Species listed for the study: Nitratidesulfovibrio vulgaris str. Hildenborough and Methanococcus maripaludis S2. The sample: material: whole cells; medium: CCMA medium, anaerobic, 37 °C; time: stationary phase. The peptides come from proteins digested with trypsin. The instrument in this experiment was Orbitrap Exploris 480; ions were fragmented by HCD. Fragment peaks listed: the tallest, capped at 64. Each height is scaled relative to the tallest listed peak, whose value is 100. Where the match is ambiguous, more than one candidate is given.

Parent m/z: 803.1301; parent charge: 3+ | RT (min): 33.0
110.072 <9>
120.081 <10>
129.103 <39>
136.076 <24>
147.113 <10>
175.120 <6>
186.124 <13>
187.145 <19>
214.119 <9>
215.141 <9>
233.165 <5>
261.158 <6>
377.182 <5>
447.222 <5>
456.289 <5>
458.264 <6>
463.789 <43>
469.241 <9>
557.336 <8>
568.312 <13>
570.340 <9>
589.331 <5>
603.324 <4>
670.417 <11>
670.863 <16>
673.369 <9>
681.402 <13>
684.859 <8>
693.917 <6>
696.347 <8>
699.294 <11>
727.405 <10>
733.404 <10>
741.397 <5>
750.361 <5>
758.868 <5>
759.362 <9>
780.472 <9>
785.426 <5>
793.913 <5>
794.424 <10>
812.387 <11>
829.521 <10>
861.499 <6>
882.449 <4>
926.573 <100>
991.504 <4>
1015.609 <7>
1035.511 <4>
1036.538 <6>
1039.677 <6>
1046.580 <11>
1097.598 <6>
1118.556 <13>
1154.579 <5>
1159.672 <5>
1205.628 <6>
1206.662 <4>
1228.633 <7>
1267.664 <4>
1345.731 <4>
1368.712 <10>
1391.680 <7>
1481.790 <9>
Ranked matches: {"TLKDVIKDEYYIPGSNIVIVK": "good, 90%"}
Mods: none
Calculated monoisotopic mass: 2406.3410 Da
Precursor error: +11.4 ppm
Share of listed intensity explained: 50%
Bond coverage: 9 of 20
From protein: UPF0288 protein MMP0154 (MMP0154, Q6M0W4)
Residues: 14-34
Residues the ladder does not order: T1-L2, K3-D4, K7-Y10, G14-V20
Matched peaks:
| m/z | ion |
|---|---|
| 147.11 | y1 |
| 829.52 | y8 |
| 926.57 | y9 |
| 463.79 | y9++ |
| 215.14 | b2 |
| 458.26 | b4 |
| 557.34 | b5 |
| 670.42 | b6 |
| 603.32 | b10++ |
| 1368.71 | b11 |
| 684.86 | b11++ |
| 1481.79 | b12 |
| 741.40 | b12++ |
| 129.10 | y1-H2O |
| 187.15 | a2 |
| 469.24 | internal-PGSNI |
| 568.31 | internal-PGSNIV |
| 136.08 | imm Y |